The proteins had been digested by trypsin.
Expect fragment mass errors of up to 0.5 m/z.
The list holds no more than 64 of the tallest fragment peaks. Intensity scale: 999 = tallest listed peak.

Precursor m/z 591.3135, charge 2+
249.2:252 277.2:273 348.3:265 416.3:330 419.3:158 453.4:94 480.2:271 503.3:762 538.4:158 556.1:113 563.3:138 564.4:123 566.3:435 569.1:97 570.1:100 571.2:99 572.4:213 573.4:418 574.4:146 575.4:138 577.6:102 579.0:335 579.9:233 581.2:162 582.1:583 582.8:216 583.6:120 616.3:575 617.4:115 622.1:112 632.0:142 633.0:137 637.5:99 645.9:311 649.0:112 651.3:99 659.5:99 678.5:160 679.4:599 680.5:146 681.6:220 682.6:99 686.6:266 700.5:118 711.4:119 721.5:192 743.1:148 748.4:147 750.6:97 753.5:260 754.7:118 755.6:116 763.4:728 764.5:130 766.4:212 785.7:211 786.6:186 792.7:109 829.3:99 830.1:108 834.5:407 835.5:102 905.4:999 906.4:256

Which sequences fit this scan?
1. IYAAFLSPDGK (high, 99%)

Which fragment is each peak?
* 416.3 = y_4
* 503.3 = y_5 +S
* 616.3 = y_6 +L
* 763.4 = y_7 +F
* 834.5 = y_8 +A
* 905.4 = y_9 +A
* 453.4 = y_9++
* 277.2 = b_2 +IY
* 348.3 = b_3 +A
* 419.3 = b_4 +A
* 566.3 = b_5 +F
* 679.4 = b_6 +L
* 766.4 = b_7 +S
* 748.4 = b_7-H2O
* 249.2 = a_2
* 582.1 = prec-H2O++
* 617.4 = y_6 M+1
* 680.5 = b_6 M+1
* 764.5 = y_7 M+1
* 835.5 = y_8 M+1
* 906.4 = y_9 M+1

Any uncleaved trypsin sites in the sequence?
There are none.

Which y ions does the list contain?
y4, y5, y6, y7, y8 and y9.

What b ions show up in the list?
b2, b3, b4, b5, b6 and b7.